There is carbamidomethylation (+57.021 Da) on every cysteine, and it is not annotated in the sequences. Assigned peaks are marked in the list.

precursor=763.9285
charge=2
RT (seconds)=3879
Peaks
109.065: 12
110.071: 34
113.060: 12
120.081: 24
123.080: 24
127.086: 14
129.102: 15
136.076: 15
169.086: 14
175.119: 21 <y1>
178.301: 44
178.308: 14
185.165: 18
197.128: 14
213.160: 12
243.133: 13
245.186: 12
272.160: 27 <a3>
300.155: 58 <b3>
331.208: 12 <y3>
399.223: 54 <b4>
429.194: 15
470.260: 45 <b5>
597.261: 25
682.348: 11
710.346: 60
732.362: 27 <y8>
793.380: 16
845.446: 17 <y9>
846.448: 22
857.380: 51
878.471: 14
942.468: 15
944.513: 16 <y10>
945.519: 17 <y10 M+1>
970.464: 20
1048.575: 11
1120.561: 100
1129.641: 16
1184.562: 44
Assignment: [Acetyl]-SGIVALVLGGTGEVGR
Confidence: 98%
Formula: C66H115N19O22
Calculated monoisotopic mass: 1525.8464 Da
Measured neutral mass: 1525.842 Da
Residues whose order the peaks leave open: S1-I3, G9-E13, V14-G15

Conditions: The sample derives from Scylla paramamosain. Label-free proteomics of mud crab gills to study responses to low (5 ppt) and high (33 ppt) salinity compared with 25 ppt control, after 6 hours and 10 days of exposure. Three individuals per group were sampled. Digestion enzyme: trypsin. Instrument used: Orbitrap Fusion Lumos. Fragmentation used: HCD.